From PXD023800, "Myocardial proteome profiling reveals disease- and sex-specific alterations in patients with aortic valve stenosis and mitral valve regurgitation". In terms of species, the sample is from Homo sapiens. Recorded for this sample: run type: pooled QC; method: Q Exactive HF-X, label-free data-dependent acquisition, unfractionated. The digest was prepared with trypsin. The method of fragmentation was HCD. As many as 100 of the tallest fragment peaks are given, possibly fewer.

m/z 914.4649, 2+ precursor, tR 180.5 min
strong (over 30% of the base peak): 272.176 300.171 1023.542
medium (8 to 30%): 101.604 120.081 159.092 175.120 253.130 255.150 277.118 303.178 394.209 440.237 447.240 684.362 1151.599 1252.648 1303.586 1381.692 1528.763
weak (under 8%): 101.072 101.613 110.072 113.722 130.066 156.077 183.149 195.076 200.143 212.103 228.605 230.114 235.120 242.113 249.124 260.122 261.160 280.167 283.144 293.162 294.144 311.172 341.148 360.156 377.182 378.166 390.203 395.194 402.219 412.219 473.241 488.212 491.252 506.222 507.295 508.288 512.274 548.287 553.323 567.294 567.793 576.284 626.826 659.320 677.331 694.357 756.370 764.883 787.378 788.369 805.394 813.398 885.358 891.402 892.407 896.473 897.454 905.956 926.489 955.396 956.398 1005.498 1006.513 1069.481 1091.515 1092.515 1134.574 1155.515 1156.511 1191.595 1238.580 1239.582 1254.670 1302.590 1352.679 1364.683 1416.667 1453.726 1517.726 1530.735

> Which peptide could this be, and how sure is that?
WLFETQPLEMIHQR
Probability: 99%

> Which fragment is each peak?
175.120 (y1) | 303.178 (y2) | 440.237 (y3) | 553.323 (y4) | 684.362 (y5) | 813.398 (y6) | 926.489 (y7) | 1023.542 (y8) | 512.274 (y8(2+)) | 1151.599 (y9) | 1252.648 (y10) | 626.826 (y10(2+)) | 1381.692 (y11) | 1528.763 (y12) | 764.883 (y12(2+)) | 300.171 (b2) | 447.240 (b3) | 576.284 (b4) | 677.331 (b5) | 805.394 (b6) | 1006.513 (y8-NH3) | 1134.574 (y9-NH3) | 567.294 (y9-H2O(2+)) | 567.793 (y9-NH3(2+)) | 756.370 (y12-NH3(2+)) | 659.320 (b5-H2O) | 787.378 (b6-H2O) | 788.369 (b6-NH3) | 272.176 (a2) | 548.287 (a4) | 905.956 (p-NH3(2+)) | 212.103 (int TQ-H2O) | 230.114 (int TQ) | 249.124 (int FE-CO) | 261.160 (int LF) | 277.118 (int FE) | 360.156 (int FET-H2O) | 378.166 (int FET) | 390.203 (int LFE) | 491.252 (int LFET) | 506.222 (int FETQ) | 101.072 (immonium Q) | 110.072 (immonium H) | 120.081 (immonium F) | 159.092 (immonium W)

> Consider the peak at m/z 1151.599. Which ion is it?
The peak at m/z 1151.599 comes from y9, that is, the last 9 residues (QPLEMIHQR), charge 1+.

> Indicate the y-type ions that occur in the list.
y1, y2, y3, y4, y5, y6, y7, y8, y9, y10, y11 and y12.

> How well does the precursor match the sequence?
Computed m/z 914.4642, giving +0.8 ppm error.